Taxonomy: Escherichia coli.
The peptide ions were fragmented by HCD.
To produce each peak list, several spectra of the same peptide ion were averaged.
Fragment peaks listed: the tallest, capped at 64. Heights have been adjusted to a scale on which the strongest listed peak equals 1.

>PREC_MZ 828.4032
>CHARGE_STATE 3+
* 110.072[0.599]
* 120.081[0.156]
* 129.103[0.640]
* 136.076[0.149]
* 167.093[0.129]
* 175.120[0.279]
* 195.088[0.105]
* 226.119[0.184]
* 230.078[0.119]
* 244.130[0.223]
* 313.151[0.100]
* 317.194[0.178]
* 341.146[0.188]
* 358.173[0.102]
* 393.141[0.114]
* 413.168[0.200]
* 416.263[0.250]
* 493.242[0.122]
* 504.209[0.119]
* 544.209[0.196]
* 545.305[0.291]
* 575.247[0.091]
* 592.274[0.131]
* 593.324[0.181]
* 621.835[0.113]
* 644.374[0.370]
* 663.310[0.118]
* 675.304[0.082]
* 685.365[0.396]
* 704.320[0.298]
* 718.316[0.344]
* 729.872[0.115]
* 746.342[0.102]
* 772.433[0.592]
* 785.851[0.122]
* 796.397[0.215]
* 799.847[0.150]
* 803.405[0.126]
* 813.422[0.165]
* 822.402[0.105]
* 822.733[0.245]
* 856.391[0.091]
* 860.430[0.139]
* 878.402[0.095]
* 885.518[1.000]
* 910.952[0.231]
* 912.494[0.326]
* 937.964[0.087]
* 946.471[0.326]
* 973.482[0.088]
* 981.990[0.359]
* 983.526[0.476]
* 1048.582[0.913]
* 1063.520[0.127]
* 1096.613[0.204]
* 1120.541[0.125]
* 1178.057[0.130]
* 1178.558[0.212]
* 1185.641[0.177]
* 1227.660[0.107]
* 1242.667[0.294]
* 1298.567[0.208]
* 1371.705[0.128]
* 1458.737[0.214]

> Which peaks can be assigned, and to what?
y1 = 175.120 | y3 = 317.194 | y4 = 416.263 | y5 = 545.305 | y6 = 644.374 | y7 = 772.433 | y8 = 885.518 | y9 = 1048.582 | y10 = 1185.641 | y10(2+) = 593.324 | y11 = 1242.667 | y11(2+) = 621.835 | y12 = 1371.705 | y13 = 1458.737 | y13(2+) = 729.872 | y14(2+) = 803.405 | y15(2+) = 860.430 | y16(2+) = 910.952 | y17(2+) = 946.471 | y18(2+) = 981.990 | y19(2+) = 1063.520 | y20(2+) = 1120.541 | y21(2+) = 1178.057 | b2 = 244.130 | b3 = 358.173 | b5 = 592.274 | b6 = 663.310 | b8 = 878.402 | b12 = 1298.567 | b13(2+) = 718.316 | b14(2+) = 799.847 | b15(2+) = 856.391 | y17-NH3(2+) = 937.964 | y18-NH3(2+) = 973.482 | b2-H2O = 226.119 | b3-NH3 = 341.146 | b4-NH3 = 504.209 | b5-NH3 = 575.247 | b7-H2O = 746.342 | precursor-H2O(3+) = 822.402 | precursor-NH3(3+) = 822.733 | internal-GH-CO = 167.093 | internal-GH = 195.088 | internal-DN = 230.078 | internal-DNY = 393.141 | imm. H = 110.072 | imm. F = 120.081 | imm. Y = 136.076 | y21(2+) isotope = 1178.558

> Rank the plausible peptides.
KDNYAATNFSEGHYLQVEVAAR
Estimated confidence: high

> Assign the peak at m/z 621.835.
The peak at m/z 621.835 comes from y11(2+), that is, the last 11 residues (GHYLQVEVAAR), charge 2+.

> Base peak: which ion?
Peak m/z 885.518 -> y8: the last 8 residues (LQVEVAAR), charge 1+.

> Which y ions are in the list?
y1, y3, y4, y5, y6, y7, y8, y9, y10, y11, y12, y13, y14, y15, y16, y17, y18, y19, y20 and y21.

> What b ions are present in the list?
b2, b3, b5, b6, b8, b12, b13, b14 and b15.